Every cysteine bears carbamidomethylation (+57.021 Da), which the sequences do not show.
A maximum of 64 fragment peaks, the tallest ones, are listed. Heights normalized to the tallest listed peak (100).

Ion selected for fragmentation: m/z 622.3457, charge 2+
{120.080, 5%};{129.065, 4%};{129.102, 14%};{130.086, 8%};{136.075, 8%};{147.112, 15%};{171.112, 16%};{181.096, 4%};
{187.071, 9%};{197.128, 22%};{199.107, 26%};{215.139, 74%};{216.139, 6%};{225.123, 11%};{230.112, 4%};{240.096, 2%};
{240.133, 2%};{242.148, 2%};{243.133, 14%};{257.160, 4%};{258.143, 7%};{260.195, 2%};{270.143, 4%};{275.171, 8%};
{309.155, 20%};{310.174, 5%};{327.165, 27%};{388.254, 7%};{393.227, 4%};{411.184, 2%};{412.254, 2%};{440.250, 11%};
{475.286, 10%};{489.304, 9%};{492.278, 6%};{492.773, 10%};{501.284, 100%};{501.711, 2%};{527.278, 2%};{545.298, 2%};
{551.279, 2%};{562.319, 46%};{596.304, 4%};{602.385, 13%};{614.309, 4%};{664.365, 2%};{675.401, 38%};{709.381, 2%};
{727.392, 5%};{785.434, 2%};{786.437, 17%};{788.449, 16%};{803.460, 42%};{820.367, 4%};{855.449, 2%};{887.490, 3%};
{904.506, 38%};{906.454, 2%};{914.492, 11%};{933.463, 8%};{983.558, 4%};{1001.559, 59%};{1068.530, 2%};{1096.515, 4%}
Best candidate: ELPTQISSLQK (high, 99%)
PTMs: none
Monoisotopic mass: 1242.6820 Da
From protein: Ras suppressor protein 1 (RSU1, Q15404)
Protein positions: 77-87
Neutral mass: 1242.677 Da
Identified fragments: 501.284 [y9^2] | 215.139 [a2] | 1001.559 [y9] | 562.319 [y5] | 803.460 [y7] | 675.401 [y6] | 904.506 [y8] | 327.165 [internal-PTQ] | 199.107 [internal-PT] | 309.155 [internal-PTQ-H2O] | 786.437 [y7-NH3] | 171.112 [internal-PT-CO] | 147.112 [y1] | 243.133 [b2] | 129.102 [y1-H2O] | 440.250 [internal-LPTQ] | 225.123 [b2-H2O] | 492.773 [y9-NH3^2] | 475.286 [y4] | 130.086 [y1-NH3] | 275.171 [y2] | 388.254 [y3] | 258.143 [y2-NH3] | 492.278 [y9-H2O^2] | 393.227 [y7-H2O^2] | 230.112 [internal-TQ] | 181.096 [internal-PT-H2O] | 257.160 [y2-H2O] | 983.558 [y9-H2O] | 614.309 [internal-PTQISS] | 664.365 [b6-H2O] | 242.148 [internal-QI] | 551.279 [b5-H2O] | 527.278 [internal-PTQIS]

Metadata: The material is from Homo sapiens. Method used for fragmentation: HCD.